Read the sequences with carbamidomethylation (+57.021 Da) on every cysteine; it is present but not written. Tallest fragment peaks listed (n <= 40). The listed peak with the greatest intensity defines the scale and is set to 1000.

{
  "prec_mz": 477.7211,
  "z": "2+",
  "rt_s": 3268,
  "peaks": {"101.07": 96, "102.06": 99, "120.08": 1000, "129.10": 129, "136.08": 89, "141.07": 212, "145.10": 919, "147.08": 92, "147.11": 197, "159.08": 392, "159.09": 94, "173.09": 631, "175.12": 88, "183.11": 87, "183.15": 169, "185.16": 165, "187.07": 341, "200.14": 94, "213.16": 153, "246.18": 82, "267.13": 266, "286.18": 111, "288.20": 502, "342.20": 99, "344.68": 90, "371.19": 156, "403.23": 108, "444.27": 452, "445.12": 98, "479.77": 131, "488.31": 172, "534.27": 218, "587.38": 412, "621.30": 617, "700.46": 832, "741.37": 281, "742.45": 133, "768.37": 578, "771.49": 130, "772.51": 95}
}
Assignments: y1 at 175.12, y2 at 288.20, y3 at 403.23, y4 at 534.27, y5 at 621.30, y6 at 768.37, b2 at 187.07, a2 at 159.08, imm. E at 102.06, imm. F at 120.08
Call: GEFSMDLR
Conf.: very high, 99%
Alternatives: -
Modified residues: none
Formula: C40H63N11O14S
Precursor error: -0.0 ppm
Intensity explained: 37%
Cleavages seen: 6 of 7
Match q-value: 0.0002
Precursor neutral mass: 953.428 Da
Residues the ladder does not order: G1-E2

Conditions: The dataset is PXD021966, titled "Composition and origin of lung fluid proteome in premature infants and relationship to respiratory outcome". The sample material stems from Homo sapiens. Global proteomics of tracheal aspirate and plasma from intubated extremely premature infants with lung injury, to find the composition and origin of lung fluid proteins and candidate biomarkers of later respiratory outcome. This deposit contains tracheal aspirate and plasma runs from different infants. Conditions of this sample: material: tracheal aspirate; clinical group: intubated premature infant with lung injury. Protein cleavage by trypsin. Instrument: Q Exactive, HCD.